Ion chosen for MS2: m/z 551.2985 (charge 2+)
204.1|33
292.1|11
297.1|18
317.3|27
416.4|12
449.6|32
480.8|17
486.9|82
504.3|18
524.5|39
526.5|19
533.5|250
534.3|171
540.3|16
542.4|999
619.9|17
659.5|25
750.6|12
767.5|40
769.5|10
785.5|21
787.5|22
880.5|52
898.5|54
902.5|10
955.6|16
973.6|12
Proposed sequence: EGQQDKVIGK
Est. probability: 0.99
Also possible: -
Modifications: none
Elemental formula: C46H80N14O17
Precursor mass error: -0.1 ppm
Share of listed intensity explained: 64%
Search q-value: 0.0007
From protein: Uncharacterized protein (NWMN_1527, A0A0H3K8J1)
Protein positions: 30-39
Fragment annotation:
mz,ion
204.1,y2
317.3,y3
486.9,y9²⁺
542.4,p-H2O²⁺
659.5,y6
767.5,b7-H2O
769.5,y7-H2O
785.5,b7
787.5,y7
880.5,b8-H2O

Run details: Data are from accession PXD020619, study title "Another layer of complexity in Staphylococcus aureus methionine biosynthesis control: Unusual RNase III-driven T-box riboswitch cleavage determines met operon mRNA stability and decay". Organism: Staphylococcus aureus subsp. aureus str. Newman. Sample details: strain: Newman; material: cells; medium: chemically defined medium without methionine; treatment: methionine addition after methionine deprivation; dose: 10 mM methionine. Proteins were subjected to digestion with trypsin. MS2 resolution: low (0.5 m/z tolerance).